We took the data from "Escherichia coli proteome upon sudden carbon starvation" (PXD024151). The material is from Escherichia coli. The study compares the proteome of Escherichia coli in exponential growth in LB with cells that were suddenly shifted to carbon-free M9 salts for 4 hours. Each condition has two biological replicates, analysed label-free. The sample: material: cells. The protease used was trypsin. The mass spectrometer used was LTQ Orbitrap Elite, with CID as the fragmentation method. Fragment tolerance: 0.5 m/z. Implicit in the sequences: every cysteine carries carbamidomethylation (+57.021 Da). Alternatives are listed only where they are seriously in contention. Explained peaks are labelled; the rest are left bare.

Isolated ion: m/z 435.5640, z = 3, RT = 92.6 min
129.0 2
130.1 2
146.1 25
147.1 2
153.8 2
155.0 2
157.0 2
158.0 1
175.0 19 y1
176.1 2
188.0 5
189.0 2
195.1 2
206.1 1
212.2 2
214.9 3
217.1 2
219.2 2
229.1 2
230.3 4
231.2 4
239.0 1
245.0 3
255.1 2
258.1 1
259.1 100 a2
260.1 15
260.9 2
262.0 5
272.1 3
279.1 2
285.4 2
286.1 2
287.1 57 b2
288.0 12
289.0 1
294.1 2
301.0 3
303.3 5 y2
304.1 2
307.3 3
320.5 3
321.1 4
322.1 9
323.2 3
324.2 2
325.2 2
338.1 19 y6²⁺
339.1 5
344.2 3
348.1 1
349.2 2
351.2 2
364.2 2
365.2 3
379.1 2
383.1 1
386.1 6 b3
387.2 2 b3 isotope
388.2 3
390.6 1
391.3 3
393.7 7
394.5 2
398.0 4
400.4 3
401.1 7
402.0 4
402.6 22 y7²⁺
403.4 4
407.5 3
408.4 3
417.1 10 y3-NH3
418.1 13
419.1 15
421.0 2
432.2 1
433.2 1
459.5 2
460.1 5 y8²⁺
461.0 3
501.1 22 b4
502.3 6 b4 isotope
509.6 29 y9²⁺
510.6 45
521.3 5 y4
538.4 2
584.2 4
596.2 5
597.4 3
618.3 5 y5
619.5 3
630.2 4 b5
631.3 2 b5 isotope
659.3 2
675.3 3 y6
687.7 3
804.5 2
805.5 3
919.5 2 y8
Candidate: (+26.02)-IFVDEGPSMKR
Assignment confidence: leaning, 80%
Measured neutral mass: 1303.670 Da